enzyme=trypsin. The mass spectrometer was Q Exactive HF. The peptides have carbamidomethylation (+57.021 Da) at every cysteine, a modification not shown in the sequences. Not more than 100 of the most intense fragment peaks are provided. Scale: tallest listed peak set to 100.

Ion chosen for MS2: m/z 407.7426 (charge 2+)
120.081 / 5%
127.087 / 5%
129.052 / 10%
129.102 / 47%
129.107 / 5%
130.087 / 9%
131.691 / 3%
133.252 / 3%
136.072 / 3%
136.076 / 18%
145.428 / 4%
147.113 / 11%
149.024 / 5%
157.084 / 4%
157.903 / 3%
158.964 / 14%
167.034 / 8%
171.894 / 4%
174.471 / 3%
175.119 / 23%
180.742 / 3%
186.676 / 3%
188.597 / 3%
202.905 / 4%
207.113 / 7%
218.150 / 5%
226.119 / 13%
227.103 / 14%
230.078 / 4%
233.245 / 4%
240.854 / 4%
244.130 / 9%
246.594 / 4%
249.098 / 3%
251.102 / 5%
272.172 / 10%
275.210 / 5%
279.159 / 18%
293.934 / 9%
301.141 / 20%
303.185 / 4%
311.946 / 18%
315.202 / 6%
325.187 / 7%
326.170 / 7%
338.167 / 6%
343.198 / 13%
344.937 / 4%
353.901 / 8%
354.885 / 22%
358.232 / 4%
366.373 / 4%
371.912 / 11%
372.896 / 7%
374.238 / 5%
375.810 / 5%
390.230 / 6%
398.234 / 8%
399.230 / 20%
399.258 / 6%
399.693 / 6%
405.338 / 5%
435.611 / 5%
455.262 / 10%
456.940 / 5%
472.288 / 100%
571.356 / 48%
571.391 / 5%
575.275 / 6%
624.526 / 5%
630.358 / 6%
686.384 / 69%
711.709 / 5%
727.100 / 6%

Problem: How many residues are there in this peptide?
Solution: It contains 7 residues.

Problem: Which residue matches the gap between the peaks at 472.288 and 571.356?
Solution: Here the gap is 99.068, a match for valine (V) with its residue mass of 99.068.

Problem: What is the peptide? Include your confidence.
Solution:
* KDVPSLR	high

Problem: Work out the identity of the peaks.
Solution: 175.119: y1, 226.119: b2-H2O, 227.103: b2-NH3, 244.130: b2, 315.202: a3, 325.187: b3-H2O, 326.170: b3-NH3, 343.198: b3, 399.230: precursor-NH3(2+), 455.262: y4-NH3, 472.288: y4, 571.356: y5, 686.384: y6

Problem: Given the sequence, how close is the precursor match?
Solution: The calculated m/z equals 407.7427; accordingly, the error equals -0.3 ppm.